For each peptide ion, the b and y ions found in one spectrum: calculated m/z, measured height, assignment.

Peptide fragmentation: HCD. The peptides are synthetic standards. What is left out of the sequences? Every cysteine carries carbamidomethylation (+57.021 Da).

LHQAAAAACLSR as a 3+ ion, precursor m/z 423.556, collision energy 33
```
m=175.12;h=67 (y1)
m=251.15;h=42 (b2)
m=262.15;h=33 (y2)
m=268.14;h=18 (y4++)
m=375.24;h=56 (y3)
m=379.21;h=28 (b3)
m=450.25;h=22 (b4)
m=504.26;h=13 (b10++)
m=521.28;h=39 (b5)
m=535.27;h=100 (y4)
m=592.32;h=65 (b6)
m=606.30;h=78 (y5)
m=663.36;h=42 (b7)
m=677.34;h=25 (y6)
m=734.39;h=16 (b8)
```

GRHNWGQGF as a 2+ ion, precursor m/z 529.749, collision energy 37
```
m=166.09;h=100 (y1)
m=214.13;h=24 (b2)
m=223.11;h=35 (y2)
m=233.12;h=10 (b4++)
m=326.16;h=20 (b5++)
m=351.19;h=19 (b3)
m=354.67;h=40 (b6++)
m=447.21;h=16 (b8++)
m=465.23;h=71 (b4)
m=651.31;h=30 (b5)
m=708.33;h=53 (b6)
m=836.39;h=23 (b7)
```

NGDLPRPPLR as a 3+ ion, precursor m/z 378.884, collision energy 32
```
m=172.07;h=2 (b2)
m=175.12;h=18 (y1)
m=241.66;h=4 (y4++)
m=287.10;h=1 (b3)
m=288.20;h=1 (y2)
m=319.71;h=9 (y5++)
m=368.23;h=100 (y6++)
m=385.26;h=8 (y3)
m=424.78;h=43 (y7++)
m=482.31;h=33 (y4)
m=510.80;h=19 (y9++)
m=735.46;h=1 (y6)
```

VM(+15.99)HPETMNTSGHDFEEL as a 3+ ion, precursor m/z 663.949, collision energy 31
```
m=132.10;h=100 (y1)
m=247.11;h=10 (b2)
m=261.14;h=7 (y2)
m=305.64;h=3 (b5++)
m=356.16;h=8 (b6++)
m=384.17;h=46 (b3)
m=421.68;h=2 (b7++)
m=478.70;h=5 (b8++)
m=610.27;h=8 (b5)
m=669.78;h=6 (b12++)
m=711.31;h=14 (b6)
m=727.30;h=30 (b13++)
m=800.83;h=13 (b14++)
m=842.35;h=9 (b7)
m=846.36;h=4 (y7)
m=865.35;h=29 (b15++)
m=929.87;h=15 (b16++)
m=933.39;h=5 (y8)
m=956.40;h=8 (b8)
m=1034.44;h=4 (y9)
m=1057.44;h=2 (b9)
m=1144.48;h=1 (b10)
m=1148.49;h=2 (y10)
m=1201.50;h=3 (b11)
m=1338.56;h=1 (b12)
```